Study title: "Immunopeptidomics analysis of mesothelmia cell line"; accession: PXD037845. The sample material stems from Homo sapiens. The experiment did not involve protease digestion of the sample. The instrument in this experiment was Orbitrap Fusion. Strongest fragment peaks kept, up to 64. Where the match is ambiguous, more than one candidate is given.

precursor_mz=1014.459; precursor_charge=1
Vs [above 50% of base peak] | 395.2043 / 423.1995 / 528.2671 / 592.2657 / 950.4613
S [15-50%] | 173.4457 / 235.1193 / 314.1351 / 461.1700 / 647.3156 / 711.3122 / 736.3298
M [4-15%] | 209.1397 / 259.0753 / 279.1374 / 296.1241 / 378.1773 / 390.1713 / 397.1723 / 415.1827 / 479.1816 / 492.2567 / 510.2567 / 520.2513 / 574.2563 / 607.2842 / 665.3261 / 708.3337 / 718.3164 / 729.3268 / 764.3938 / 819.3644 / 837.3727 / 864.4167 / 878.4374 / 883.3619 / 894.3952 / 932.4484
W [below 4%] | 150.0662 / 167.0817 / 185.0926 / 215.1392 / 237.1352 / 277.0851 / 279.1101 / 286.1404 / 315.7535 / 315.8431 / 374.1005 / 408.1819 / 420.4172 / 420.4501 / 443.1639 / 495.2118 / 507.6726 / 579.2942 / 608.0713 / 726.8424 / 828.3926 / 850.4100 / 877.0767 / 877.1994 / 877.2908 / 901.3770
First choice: GEVHPSEM(+15.99)I, near certain, 99%
Mods: oxidation on M8; Molecular formula: C42H67N11O16S; Theoretical neutral mass: 1013.4488 Da; Intensity explained: 74%; Bond coverage: 7 of 8; Source protein: DNA-dependent protein kinase catalytic subunit (PRKDC, P78527); Residues: 182-190; Species: Homo sapiens; Observed mass: 1013.452 Da; Residues the ladder does not order: G1-E2
Marked peaks: b4 423.1995, y5 592.2657, y5-CH4SO 528.2671, a4 395.2043, prec-CH4SO 950.4613, b7 736.3298, internal PSE 314.1351, internal PSEM(+15.99) 461.1700, y6-H2O 711.3122, y2 279.1374, b7-H2O 718.3164, internal PSE-H2O 296.1241, y5-H2O 574.2563, b6 607.2842, y6-CH4SO 665.3261, a7 708.3337, y6 729.3268, b8-CH4SO 819.3644, y7-CH4SO 764.3938, b8 883.3619, b5 520.2513, y3-H2O 390.1713, a5 492.2567, y7 828.3926, y4 495.2118, y3 408.1819, b3 286.1404, y2-CH4SO 215.1392